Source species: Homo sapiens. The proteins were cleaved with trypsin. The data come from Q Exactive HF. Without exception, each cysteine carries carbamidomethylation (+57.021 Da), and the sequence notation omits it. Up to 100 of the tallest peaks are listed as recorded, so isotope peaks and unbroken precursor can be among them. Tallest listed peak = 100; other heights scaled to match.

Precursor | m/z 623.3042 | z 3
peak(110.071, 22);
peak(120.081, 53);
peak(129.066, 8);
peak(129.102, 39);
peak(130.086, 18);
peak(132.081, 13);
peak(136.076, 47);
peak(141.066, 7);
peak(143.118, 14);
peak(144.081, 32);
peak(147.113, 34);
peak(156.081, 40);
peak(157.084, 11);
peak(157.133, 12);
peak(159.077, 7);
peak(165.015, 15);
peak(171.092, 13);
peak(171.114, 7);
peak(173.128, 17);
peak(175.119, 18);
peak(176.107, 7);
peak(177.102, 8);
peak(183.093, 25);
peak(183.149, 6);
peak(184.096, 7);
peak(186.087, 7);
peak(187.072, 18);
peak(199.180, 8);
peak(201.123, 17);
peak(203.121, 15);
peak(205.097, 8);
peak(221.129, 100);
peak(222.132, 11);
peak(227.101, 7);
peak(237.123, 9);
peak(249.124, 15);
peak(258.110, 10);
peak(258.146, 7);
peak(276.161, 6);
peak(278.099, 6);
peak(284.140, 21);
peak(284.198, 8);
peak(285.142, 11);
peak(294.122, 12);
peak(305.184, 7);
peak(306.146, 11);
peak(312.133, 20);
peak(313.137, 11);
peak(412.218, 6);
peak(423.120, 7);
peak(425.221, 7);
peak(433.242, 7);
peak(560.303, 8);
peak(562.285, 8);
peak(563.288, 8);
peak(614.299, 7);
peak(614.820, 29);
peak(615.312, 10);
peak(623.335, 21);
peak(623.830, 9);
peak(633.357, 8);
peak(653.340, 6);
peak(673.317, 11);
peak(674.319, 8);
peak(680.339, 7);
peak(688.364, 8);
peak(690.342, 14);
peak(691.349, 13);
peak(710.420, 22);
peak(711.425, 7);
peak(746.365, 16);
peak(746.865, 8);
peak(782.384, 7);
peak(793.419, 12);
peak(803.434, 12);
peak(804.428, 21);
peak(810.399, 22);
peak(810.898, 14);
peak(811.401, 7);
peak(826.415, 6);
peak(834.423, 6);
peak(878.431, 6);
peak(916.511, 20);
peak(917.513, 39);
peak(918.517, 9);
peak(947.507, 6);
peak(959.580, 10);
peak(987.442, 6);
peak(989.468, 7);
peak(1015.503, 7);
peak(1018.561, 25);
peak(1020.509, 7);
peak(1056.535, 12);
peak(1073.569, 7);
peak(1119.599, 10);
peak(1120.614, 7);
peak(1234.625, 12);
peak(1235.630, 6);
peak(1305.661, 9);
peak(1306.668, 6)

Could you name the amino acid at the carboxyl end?
Lysine, i.e. K.

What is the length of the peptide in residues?
It has 17 residues.

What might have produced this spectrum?
TFGAGEADCGLRPLFEK
Confidence: very high, 99%

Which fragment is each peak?
221.13 is a2, 120.08 is Imm-F, 129.10 is y1-H2O, 147.11 is y1, 810.40 is y15^2, 130.09 is y1-NH3, 746.37 is y13^2, 249.12 is b2, 810.90 is y15^2 iso1, 1234.63 is y10, 306.15 is b3, 222.13 is a2 iso1, 1119.60 is y9, 258.11 is internal AGE, 959.58 is y8, 1305.66 is y11, 560.30 is y9^2, 633.36 is y5, 746.87 is y13^2 iso1, 811.40 is y15^2 iso2, 258.15 is y2-H2O, 186.09 is internal GAG, 1235.63 is y10 iso1, 653.34 is y11^2, 1306.67 is y11 iso1, 276.16 is y2

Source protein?
Prothrombin (F2, P00735, Bos taurus), residues 331 to 347.

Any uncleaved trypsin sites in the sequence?
None.

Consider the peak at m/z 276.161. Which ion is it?
The peak at m/z 276.161 is the ion y2, which here means the last 2 residues (EK), charge 1+.

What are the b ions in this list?
b2 and b3.